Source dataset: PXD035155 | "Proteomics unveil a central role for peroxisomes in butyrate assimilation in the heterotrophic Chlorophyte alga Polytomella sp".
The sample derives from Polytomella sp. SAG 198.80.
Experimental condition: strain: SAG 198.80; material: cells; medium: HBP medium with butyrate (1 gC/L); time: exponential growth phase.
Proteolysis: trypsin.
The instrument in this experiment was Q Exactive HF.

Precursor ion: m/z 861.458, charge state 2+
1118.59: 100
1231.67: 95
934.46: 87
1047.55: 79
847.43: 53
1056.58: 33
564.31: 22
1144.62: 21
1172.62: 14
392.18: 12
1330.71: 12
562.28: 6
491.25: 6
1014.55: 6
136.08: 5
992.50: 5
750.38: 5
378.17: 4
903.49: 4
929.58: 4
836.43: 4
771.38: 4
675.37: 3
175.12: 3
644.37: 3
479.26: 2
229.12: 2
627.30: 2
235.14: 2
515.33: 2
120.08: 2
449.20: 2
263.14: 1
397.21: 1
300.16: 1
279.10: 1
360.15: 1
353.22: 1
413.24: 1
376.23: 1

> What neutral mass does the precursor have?
A neutral mass of 1720.901 Da follows from (m/z − 1.00728) × 2.

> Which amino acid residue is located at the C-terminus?
It is arginine (R).

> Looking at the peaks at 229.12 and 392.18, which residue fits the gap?
The separation is 163.06, consistent with tyrosine (Y) at residue mass 163.06.

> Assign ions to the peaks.
120.08 [immonium F], 136.08 [immonium Y], 175.12 [y1], 229.12 [b2], 235.14 [int YV-CO], 263.14 [int YV], 279.10 [int DY], 378.17 [int DYV], 392.18 [b3], 491.25 [b4], 564.31 [y4], 675.37 [b6], 750.38 [y6], 847.43 [y7], 934.46 [y8], 1047.55 [y9], 1118.59 [y10], 1231.67 [y11]

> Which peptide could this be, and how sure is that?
{"LDYVLALSPADFLER": "99%"}

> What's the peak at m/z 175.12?
Ion y1 is the peak at m/z 175.12: the last residue (R), charge 1+.